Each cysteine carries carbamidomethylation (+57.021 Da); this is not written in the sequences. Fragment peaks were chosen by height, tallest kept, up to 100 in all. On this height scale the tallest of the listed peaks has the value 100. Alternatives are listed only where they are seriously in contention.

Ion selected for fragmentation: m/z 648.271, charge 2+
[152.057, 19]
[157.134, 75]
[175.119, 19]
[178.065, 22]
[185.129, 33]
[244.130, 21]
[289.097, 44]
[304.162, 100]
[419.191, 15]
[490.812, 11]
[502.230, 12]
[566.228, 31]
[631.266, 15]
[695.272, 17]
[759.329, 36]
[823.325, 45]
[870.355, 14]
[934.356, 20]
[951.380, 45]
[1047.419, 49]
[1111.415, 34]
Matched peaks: 175.119 (y1) | 304.162 (y2) | 419.191 (y3) | 566.228 (y4) | 695.272 (y5) | 823.325 (y6) | 951.380 (y7) | 1111.415 (y8) | 185.129 (b2) | 502.230 (y4-CH4SO) | 631.266 (y5-CH4SO) | 759.329 (y6-CH4SO) | 934.356 (y7-NH3) | 1047.419 (y8-CH4SO) | 157.134 (a2) | 289.097 (CQ internal)
Best candidate: ALCQQEM(+15.99)DER
Confidence: secure, 99%
Modified residues: oxidation on M7 | Calculated mass: 1294.5282 Da | Explained intensity: 87% | From protein: Agmatinase (speB-1, Q5LVU6) | Neutral mass: 1294.527 Da | Order not fixed by the main ion series: A1-L2

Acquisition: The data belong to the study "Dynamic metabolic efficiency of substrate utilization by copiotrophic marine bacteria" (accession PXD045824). Species listed for the study: Alteromonas macleodii and Ruegeria pomeroyi DSS-3. Experimental condition: strain: DSS-3; material: cells; medium: acetate. Proteolysis was carried out with trypsin. The experiment used Orbitrap Fusion as its mass spectrometer.